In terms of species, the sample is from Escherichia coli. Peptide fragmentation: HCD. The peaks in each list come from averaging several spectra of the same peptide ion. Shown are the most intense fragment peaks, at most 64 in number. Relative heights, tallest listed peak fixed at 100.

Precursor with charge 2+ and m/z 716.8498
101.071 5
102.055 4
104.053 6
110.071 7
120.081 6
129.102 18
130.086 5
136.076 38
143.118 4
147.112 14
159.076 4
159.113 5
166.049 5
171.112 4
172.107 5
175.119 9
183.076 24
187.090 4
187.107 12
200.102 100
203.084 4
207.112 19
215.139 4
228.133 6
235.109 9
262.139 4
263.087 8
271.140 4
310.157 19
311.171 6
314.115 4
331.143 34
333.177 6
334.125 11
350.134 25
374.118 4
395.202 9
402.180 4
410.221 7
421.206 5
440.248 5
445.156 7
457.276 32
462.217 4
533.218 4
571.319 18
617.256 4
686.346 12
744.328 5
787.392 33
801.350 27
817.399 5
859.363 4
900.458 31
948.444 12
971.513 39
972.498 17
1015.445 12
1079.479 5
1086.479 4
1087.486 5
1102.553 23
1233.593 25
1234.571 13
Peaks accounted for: y(1) +K = 147.11, y(4) +PNV = 457.28, y(5) +N = 571.32, y(6) +D = 686.35, y(7) +T = 787.39, y(9) +AL = 971.51, y(10) +M = 1102.55, y(11) +M = 1233.59, b(2) +AQ = 200.10, b(3) +M = 331.14, b(5) +MA = 533.22, y(1)-H2O = 129.10, y(1)-NH3 = 130.09, y(4)-NH3 = 440.25, b(2)-NH3 = 183.08, b(3)-NH3 = 314.12, b(4)-NH3 = 445.16, a(2) = 172.11, MA internal = 203.08, LT internal = 215.14, MM internal = 263.09, PNV internal = 311.17, MMA internal = 334.13, imm. Q = 101.07, imm. M = 104.05
Possible identities:
* AQMMALTDNPNVK (prob. 0.99)
Matched intensity: 55%; Bonds covered: 9 of 12; Protein: Ornithine carbamoyltransferase subunit F (argF, P06960); Protein positions: 258-270; Organism: Escherichia coli